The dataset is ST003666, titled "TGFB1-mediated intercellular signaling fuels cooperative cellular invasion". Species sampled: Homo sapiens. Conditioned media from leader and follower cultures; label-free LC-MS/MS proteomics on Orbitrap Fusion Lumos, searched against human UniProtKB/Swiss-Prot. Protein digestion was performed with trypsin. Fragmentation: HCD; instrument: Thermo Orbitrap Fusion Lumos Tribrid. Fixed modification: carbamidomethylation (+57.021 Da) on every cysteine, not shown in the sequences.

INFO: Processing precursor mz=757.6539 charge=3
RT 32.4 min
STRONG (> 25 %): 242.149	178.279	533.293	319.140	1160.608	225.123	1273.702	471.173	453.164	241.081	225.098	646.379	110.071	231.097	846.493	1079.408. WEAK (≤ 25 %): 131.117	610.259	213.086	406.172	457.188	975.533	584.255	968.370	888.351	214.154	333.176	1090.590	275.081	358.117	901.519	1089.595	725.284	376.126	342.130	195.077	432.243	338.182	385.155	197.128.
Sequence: EEETIVCNTVQNEDGFSHY
Est. probability: 90%
PTMs: only the fixed ones; Chemical formula: C95H139N25O38S; Error: -1.5 ppm; Share of listed intensity explained: 30%; Species: Homo sapiens; Specificity: one end was not made by the enzyme
Fragment matches: 110.071 H immonium, 231.097 a2, 241.081 b2-H2O, 319.140 y2, 358.117 CNT-H2O internal, 376.126 CNT internal, 406.172 y3, 471.173 b4-H2O, 584.255 b5-H2O, 610.259 y5, 725.284 y6, 968.370 y8, 1079.408 y9-NH3